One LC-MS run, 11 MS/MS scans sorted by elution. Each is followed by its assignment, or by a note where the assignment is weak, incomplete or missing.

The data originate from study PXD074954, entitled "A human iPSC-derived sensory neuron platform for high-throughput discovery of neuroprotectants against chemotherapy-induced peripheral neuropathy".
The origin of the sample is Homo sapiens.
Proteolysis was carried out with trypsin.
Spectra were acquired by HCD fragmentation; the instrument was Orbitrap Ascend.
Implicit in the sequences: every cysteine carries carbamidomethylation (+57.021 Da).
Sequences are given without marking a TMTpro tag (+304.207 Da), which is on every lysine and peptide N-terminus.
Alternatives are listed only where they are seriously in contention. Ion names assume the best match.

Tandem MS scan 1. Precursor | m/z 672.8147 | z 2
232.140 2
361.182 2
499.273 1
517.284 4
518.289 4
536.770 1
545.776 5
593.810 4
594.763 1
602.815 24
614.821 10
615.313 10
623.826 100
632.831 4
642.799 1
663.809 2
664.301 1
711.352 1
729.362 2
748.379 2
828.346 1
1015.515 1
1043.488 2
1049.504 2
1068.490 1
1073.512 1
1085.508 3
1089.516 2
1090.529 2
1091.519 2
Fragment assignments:
y2: 232.140
y3: 361.182
y4: 517.284
y6: 729.362
b5: 828.346
y4-H2O: 499.273
y6-H2O: 711.352
b3-H3PO4: 518.289
b7-H3PO4: 1015.515
b8-H3PO4^2: 536.770
precursor-H3PO4^2: 623.826
precursor-H2O^2: 663.809
precursor-NH3^2: 664.301
Candidate: SGS(+79.97)PDREGR (80%); alternatively S(+79.97)GSPDREGR (15%)
Too few site-determining ions to place the modification firmly.
Protein: Rho guanine nucleotide exchange factor 37 (ARHGEF37, A1IGU5)

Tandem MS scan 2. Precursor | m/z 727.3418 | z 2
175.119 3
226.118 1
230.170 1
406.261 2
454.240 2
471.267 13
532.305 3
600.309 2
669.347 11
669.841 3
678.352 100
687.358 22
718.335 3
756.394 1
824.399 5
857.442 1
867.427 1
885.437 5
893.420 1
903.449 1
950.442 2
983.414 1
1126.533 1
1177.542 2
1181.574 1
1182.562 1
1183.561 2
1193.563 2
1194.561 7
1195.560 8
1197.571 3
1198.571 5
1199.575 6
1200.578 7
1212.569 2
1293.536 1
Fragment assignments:
y1: 175.119
y4: 471.267
y5: 600.309
y7: 824.399
b1: 406.261
b6: 983.414
y4-NH3: 454.240
y8-H3PO4: 893.420
y9-H3PO4: 950.442
b3-H3PO4: 532.305
b5-H3PO4: 756.394
b6-H3PO4: 885.437
b9-H3PO4: 1181.574
precursor-H3PO4^2: 678.352
precursor-H2O^2: 718.335
internal PQ: 226.118
Candidate: TGS(+79.97)HSEPQAR (98%)
Calculated mass: 1452.6683 Da
Precursor mass error: +0.5 ppm
Intensity explained: 63%
Protein: Constitutive coactivator of PPAR-gamma-like protein 1 (FAM120A, Q9NZB2)

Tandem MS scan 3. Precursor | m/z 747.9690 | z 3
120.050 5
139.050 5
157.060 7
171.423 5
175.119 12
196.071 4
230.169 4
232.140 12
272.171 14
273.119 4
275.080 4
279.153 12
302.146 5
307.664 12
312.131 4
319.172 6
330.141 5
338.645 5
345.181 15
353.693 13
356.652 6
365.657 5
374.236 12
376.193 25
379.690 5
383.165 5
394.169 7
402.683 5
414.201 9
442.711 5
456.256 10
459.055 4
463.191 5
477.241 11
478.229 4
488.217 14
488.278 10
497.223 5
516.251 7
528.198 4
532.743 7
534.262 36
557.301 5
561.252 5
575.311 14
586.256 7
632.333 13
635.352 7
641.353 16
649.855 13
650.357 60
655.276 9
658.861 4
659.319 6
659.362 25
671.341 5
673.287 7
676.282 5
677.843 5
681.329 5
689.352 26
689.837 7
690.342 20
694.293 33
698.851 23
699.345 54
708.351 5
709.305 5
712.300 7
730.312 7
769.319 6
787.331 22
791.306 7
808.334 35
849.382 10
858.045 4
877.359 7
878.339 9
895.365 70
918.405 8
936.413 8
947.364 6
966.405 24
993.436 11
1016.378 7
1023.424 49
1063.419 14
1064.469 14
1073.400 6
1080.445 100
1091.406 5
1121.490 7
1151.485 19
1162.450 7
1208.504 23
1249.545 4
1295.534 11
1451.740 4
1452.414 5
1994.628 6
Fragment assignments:
y1: 175.119
y2: 232.140
y3: 319.172
y4: 376.193
y5: 477.241
y6: 534.262
y7: 694.293
y8: 808.334
y9: 895.365
y10: 966.405
y11: 1023.424
y12: 1080.445
y13: 1151.485
y14: 1208.504
y15: 1295.534
b3: 586.256
b4: 673.287
b5: 730.312
b6: 787.331
b7: 947.364
b9: 1091.406
b10: 1162.450
y3-NH3: 302.146
y6-H2O: 516.251
y7-H2O: 676.282
y7-H2O^2: 338.645
y8-NH3: 791.306
y9-H2O: 877.359
y9-NH3: 878.339
y12-NH3: 1063.419
b3-H3PO4: 488.278
b4-H3PO4: 575.311
b4-H2O: 655.276
b5-H3PO4: 632.333
b5-H2O: 712.300
b6-H3PO4: 689.352
b6-H2O: 769.319
b7-H3PO4: 849.382
b8-H3PO4: 936.413
b8-H2O: 1016.378
b9-H3PO4: 993.436
b9-H2O: 1073.400
b10-H3PO4: 1064.469
b11-H3PO4: 1121.490
b13-H3PO4: 1249.545
internal ASN: 273.119
internal NC: 275.080
internal GASN: 330.141
Candidate: S(+79.97)GGSGGCSGAGGASNCGTGSGR (99%)
Calculated mass: 2240.8861 Da
Precursor mass error: -0.4 ppm
Intensity explained: 60%
Protein: Signal peptidase complex subunit 2 (SPCS2, Q15005)

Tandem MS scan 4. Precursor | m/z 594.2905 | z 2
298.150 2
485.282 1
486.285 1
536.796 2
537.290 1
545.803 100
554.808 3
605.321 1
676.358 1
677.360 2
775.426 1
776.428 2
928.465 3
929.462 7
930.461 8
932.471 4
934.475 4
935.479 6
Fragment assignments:
b3: 605.321
b4: 676.358
b5: 775.426
y5-H3PO4: 485.282
Candidate: GNEAVAS(+79.97)R (90%)
Calculated mass: 1186.5668 Da
Precursor mass error: -0.3 ppm
Intensity explained: 4%
Protein: Golgi membrane protein 1 (GOLM1, Q8NBJ4)

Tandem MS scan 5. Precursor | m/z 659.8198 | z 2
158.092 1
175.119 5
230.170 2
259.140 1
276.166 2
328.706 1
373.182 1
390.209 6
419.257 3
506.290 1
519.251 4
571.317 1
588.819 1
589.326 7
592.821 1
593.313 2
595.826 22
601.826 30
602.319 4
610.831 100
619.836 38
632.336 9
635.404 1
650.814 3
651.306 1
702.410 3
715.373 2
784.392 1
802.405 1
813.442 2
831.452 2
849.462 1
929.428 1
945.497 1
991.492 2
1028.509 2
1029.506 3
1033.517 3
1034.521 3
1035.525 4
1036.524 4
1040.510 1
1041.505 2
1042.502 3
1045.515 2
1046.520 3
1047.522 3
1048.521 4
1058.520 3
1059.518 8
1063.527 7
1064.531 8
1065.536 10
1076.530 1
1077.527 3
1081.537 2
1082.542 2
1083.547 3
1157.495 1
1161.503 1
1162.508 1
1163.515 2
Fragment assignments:
y1: 175.119
y2: 276.166
y3: 390.209
y4: 519.251
y5: 632.336
b1: 419.257
b2: 506.290
b5: 929.428
y1-NH3: 158.092
y2-NH3: 259.140
y3-NH3: 373.182
y6-H3PO4: 715.373
y7-H3PO4: 802.405
b3-H3PO4: 589.326
b4-H3PO4: 702.410
b5-H3PO4: 831.452
b6-H3PO4: 945.497
precursor-H3PO4^2: 610.831
precursor-H2O^2: 650.814
precursor-NH3^2: 651.306
Candidate: NST(+79.97)IENTR (98%)
Calculated mass: 1317.6250 Da
Precursor mass error: -0.0 ppm
Intensity explained: 44%

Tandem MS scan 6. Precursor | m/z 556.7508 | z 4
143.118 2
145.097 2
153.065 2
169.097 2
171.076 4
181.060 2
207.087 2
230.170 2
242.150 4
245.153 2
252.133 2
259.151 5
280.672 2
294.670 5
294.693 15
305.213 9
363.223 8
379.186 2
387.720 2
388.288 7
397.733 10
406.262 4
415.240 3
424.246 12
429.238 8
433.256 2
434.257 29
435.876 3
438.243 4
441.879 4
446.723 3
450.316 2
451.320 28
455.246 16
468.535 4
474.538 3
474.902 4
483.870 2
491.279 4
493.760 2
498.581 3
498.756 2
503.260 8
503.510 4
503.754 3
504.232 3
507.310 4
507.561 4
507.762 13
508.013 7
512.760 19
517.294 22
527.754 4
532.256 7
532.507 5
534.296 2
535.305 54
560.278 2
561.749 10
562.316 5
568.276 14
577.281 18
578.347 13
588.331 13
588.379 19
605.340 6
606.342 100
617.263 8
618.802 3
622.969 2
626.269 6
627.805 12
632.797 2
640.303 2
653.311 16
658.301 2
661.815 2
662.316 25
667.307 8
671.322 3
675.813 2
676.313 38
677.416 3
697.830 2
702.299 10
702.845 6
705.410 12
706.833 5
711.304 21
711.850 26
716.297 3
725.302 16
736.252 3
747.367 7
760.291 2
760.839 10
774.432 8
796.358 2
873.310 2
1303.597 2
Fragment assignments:
y1: 451.320
y2: 588.379
y2^2: 294.693
y3^2: 363.223
y4^2: 446.723
y5^2: 504.232
y6^2: 561.749
y7^2: 626.269
y9^2: 760.291
b1: 434.257
b2: 535.305
b3: 606.342
b4: 705.410
y4-H3PO4^2: 397.733
y5-H3PO4^2: 455.246
y6-H3PO4^2: 512.760
y7-H3PO4^2: 577.281
y7-H2O^2: 617.263
y8-H3PO4^2: 627.805
y9-H3PO4^2: 711.304
y10-H3PO4^2: 760.839
y11-H3PO4^2: 796.358
b2-H2O: 517.294
b3-H2O: 588.331
b5-H3PO4: 774.432
a1: 406.262
a2: 507.310
a3: 578.347
a4: 677.416
precursor-H3PO4^4: 532.256
intact tag: 305.213
precursor-H3PO4^4 iso1: 532.507
Candidate: ETAVS(+79.97)TEDDS(+79.97)HHK (98%)
Calculated mass: 2222.9743 Da
Precursor mass error: -0.1 ppm
Intensity explained: 57%
Protein: SPARC-like protein 1 (SPARCL1, Q14515)

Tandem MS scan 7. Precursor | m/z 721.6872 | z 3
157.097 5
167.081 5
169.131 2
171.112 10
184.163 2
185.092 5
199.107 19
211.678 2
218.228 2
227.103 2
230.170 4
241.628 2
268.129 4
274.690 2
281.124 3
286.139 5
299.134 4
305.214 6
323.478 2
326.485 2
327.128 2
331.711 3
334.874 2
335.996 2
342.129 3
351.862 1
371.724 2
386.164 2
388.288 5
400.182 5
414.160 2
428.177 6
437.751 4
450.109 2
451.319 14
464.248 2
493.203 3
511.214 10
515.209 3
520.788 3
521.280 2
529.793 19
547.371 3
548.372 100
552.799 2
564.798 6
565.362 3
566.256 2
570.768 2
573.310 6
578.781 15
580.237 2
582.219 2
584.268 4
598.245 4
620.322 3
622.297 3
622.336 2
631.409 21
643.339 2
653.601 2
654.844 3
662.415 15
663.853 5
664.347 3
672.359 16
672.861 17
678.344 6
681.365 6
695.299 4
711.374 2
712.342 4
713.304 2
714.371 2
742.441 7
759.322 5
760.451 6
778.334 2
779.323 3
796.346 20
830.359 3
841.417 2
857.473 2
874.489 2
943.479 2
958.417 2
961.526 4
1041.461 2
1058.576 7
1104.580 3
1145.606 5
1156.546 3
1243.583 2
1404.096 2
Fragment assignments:
y1: 451.319
y2: 565.362
y3: 662.415
y3^2: 331.711
y7: 1104.580
y7^2: 552.799
b4: 759.322
b5: 830.359
b6: 958.417
b7-H2O: 1041.461
intact tag: 305.214
Candidate: SS(+79.97)AEAQTPEDTPNK (70%); alternatively S(+79.97)SAEAQTPEDTPNK (15%)
Too few site-determining ions to place the modification firmly.
Protein: Trans-Golgi network integral membrane protein 2 (TGOLN2, O43493)

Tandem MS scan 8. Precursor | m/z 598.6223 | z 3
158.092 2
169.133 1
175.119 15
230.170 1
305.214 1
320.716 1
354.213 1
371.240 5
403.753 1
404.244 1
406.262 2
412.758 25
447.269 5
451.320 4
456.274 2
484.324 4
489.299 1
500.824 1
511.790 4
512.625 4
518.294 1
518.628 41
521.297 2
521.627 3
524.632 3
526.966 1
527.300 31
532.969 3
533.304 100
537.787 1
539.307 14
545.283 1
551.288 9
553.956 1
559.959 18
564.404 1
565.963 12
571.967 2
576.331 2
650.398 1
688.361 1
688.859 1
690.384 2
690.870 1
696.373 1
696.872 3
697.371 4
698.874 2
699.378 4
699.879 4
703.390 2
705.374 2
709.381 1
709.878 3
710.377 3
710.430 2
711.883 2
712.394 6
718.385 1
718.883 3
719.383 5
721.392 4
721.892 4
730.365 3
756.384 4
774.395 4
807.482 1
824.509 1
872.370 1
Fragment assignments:
y1: 175.119
y3: 371.240
y4: 484.324
y5^2: 320.716
y7: 824.509
y7^2: 412.758
b1: 406.262
y1-NH3: 158.092
y3-NH3: 354.213
y6-NH3: 710.430
y7-NH3: 807.482
y7-H2O^2: 403.753
y7-NH3^2: 404.244
y8-H3PO4^2: 447.269
y9-H3PO4^2: 511.790
b2-H2O: 489.299
b3-H3PO4: 576.331
b4-H3PO4: 705.374
b5-H3PO4: 872.370
precursor-H3PO4^3: 565.963
internal PSRLPV: 650.398
intact tag: 305.214
Candidate: TTS(+79.97)ES(+79.97)PSRLPVR (50%); alternatively TT(+79.97)SES(+79.97)PSRLPVR (45%)
Too few site-determining ions to place the modification firmly.
Protein: Adenomatous polyposis coli protein 2 (APC2, O95996)

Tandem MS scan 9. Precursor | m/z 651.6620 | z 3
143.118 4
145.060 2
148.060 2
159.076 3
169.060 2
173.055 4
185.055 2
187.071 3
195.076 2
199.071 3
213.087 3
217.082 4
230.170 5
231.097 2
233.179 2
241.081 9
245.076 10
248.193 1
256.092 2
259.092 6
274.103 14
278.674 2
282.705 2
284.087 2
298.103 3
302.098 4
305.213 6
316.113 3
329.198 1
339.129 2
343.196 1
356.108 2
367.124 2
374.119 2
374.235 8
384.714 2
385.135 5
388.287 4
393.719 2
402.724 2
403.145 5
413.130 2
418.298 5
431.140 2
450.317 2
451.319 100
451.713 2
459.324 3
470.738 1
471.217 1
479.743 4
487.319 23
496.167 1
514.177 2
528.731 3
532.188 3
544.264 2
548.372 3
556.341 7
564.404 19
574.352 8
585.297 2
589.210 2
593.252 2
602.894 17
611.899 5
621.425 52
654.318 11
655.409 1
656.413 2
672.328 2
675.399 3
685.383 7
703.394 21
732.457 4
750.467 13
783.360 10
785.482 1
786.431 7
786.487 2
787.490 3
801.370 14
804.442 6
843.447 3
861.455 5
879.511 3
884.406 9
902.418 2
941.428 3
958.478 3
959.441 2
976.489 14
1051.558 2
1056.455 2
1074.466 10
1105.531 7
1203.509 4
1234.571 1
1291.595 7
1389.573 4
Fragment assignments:
y1: 451.319
y2: 564.404
y2^2: 282.705
y3: 621.425
y4: 750.467
y5: 879.511
y7: 1051.558
b2: 585.297
b3: 672.328
b4: 801.370
b5: 902.418
b6: 959.441
b7: 1074.466
b8: 1203.509
b10: 1389.573
y4-H2O: 732.457
b2-H3PO4: 487.319
b3-H3PO4: 574.352
b3-H2O: 654.318
b4-H3PO4: 703.394
b4-H2O: 783.360
b5-H3PO4: 804.442
b5-H2O: 884.406
b6-H3PO4: 861.455
b6-H2O: 941.428
b7-H3PO4: 976.489
b7-H2O: 1056.455
b8-H3PO4: 1105.531
b9-H3PO4: 1234.571
b10-H3PO4: 1291.595
internal GD-CO: 145.060
internal TG: 159.076
internal EG-H2O: 169.060
internal GD: 173.055
internal EG: 187.071
internal SE-H2O: 199.071
internal ET-H2O: 213.087
internal SE: 217.082
internal ET: 231.097
internal EE-H2O: 241.081
internal DE: 245.076
internal TGD-H2O: 256.092
internal EE: 259.092
internal TGD: 274.103
internal GDE-H2O: 284.087
internal EEG-H2O: 298.103
internal GDE: 302.098
internal EEG: 316.113
internal DEE-H2O: 356.108
internal DEE: 374.119
internal ETGD: 403.145
internal GDEE: 431.140
intact tag: 305.213
Candidate: S(+79.97)ISETGDEEGLK (99%)
Calculated mass: 1951.9637 Da
Precursor mass error: +0.3 ppm
Intensity explained: 75%
Protein: Bromodomain and PHD finger-containing protein 3 (BRPF3, Q9ULD4)

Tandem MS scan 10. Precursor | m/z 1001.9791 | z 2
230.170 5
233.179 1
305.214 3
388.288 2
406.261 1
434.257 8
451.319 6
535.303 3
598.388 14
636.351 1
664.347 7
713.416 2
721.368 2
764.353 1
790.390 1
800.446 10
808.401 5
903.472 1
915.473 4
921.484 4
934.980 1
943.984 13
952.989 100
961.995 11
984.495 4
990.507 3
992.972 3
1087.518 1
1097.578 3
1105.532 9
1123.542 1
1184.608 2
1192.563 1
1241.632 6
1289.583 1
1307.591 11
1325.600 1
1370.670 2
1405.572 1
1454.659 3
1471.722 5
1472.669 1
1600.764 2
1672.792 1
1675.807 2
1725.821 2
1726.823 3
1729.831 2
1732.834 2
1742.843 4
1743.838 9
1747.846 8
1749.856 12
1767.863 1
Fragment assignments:
y1: 451.319
y2: 598.388
y3: 713.416
y4: 800.446
y5: 915.473
b1: 434.257
b2: 535.303
b3: 664.347
b4: 721.368
b5: 808.401
b6: 921.484
b10: 1405.572
y6-H3PO4: 984.495
y7-H3PO4: 1097.578
y8-H3PO4: 1184.608
y9-H3PO4: 1241.632
y10-H3PO4: 1370.670
y11-H3PO4: 1471.722
b5-H2O: 790.390
b6-H2O: 903.472
b7-H3PO4: 990.507
b8-H3PO4: 1105.532
b9-H3PO4: 1192.563
b10-H3PO4: 1307.591
b11-H3PO4: 1454.659
a1: 406.261
a3: 636.351
precursor-H3PO4^2: 952.989
precursor-H2O^2: 992.972
intact tag: 305.214
Candidate: ETEGSLS(+79.97)DSDFK (99%)
Calculated mass: 2001.9429 Da
Precursor mass error: +0.4 ppm
Intensity explained: 72%
Protein: Iroquois-class homeodomain protein IRX-5 (IRX5, P78411)

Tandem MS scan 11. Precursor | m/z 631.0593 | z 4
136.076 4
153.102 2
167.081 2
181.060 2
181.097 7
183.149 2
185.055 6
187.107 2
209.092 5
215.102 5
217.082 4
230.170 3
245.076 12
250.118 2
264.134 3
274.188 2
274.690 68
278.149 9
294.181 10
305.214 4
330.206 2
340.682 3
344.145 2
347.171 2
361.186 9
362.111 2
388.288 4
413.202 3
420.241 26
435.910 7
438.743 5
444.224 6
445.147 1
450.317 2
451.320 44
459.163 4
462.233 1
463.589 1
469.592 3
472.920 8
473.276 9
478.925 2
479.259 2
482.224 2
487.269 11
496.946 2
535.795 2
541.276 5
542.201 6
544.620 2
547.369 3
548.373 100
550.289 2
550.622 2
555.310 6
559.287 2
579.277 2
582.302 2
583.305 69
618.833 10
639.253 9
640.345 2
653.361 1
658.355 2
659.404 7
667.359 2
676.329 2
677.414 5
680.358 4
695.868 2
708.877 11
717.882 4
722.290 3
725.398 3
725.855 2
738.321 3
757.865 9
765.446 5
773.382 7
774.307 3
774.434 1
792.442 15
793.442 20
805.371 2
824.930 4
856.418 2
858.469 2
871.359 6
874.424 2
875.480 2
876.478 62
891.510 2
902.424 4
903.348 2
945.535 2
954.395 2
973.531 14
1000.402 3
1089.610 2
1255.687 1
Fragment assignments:
y1: 451.320
y2: 548.373
y2^2: 274.690
y3: 677.414
y4: 792.442
y5: 891.510
y7: 1089.610
y10^2: 725.855
b1: 420.241
b2: 583.305
b3: 680.358
b4: 793.442
y3-H2O: 659.404
y3-H2O^2: 330.206
y4-H2O: 774.434
y9-H3PO4: 1255.687
y11-H3PO4^2: 725.398
b5-H3PO4: 876.478
b6-H3PO4: 973.531
a2: 555.310
a4: 765.446
internal VD-CO: 187.107
internal VD: 215.102
internal DE-CO: 217.082
internal DE: 245.076
internal VDE: 344.145
internal PPS(+79.97): 362.111
internal PTVD: 413.202
internal PPPS(+79.97): 459.163
Imm-Y: 136.076
intact tag: 305.214
Candidate: DYPLT(+79.97)PPPS(+79.97)PTVDEPK (98%)
Calculated mass: 2520.2087 Da
Precursor mass error: -0.3 ppm
Intensity explained: 66%
Protein: Intermembrane lipid transfer protein VPS13D (VPS13D, Q5THJ4)